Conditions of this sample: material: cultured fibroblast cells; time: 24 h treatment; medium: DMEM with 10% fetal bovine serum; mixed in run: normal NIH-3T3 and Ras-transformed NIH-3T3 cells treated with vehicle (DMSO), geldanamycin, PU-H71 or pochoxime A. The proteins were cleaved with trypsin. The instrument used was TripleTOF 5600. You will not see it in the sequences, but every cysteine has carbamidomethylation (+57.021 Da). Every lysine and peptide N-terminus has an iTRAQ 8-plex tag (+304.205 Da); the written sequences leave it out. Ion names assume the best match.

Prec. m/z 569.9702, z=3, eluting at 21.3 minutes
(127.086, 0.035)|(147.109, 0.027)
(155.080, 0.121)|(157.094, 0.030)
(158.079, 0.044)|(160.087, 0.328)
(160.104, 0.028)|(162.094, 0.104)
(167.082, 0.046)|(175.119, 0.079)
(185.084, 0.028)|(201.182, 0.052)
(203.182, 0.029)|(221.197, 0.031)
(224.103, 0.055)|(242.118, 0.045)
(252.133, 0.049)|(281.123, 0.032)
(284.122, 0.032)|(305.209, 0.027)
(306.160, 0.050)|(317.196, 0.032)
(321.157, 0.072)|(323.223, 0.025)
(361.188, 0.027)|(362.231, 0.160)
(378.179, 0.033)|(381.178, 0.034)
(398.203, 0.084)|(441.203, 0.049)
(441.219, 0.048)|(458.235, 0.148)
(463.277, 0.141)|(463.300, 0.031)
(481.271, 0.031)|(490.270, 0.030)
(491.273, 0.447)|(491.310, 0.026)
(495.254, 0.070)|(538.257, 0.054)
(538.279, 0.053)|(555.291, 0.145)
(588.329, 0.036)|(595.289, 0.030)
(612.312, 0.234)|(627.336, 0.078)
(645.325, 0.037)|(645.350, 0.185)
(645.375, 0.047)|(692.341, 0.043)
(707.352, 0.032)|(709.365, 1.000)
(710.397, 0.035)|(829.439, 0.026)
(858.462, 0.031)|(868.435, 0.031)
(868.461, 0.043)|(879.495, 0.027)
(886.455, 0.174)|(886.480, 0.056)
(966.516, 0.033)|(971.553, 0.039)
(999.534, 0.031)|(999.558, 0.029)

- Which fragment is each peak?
  175.119 y1 +R, 361.188 y3 +GE, 458.235 y4 +P, 555.291 y5 +P, 612.312 y6 +G, 709.365 y7 +P, 966.516 y10 +SGL, 362.231 b1 +G, 491.273 b2 +E, 588.329 b3 +P, 645.350 b4 +G, 829.439 b6 +PS, 886.455 b7 +G, 999.534 b8 +L, 441.203 y4-NH3, 538.257 y5-NH3, 595.289 y6-NH3, 692.341 y7-NH3, 627.336 b4-H2O, 868.435 b7-H2O, 463.277 a2, 858.462 a7, 127.086 PG-CO internal, 155.080 PG internal, 252.133 PGP internal, 284.122 EPG internal, 381.178 EPGP internal

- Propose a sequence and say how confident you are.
  GEPGPSGLPGPPGER - high

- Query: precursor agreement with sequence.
  Expected m/z 569.9704; deviation -0.4 ppm.

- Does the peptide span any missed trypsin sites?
  No missed cleavages.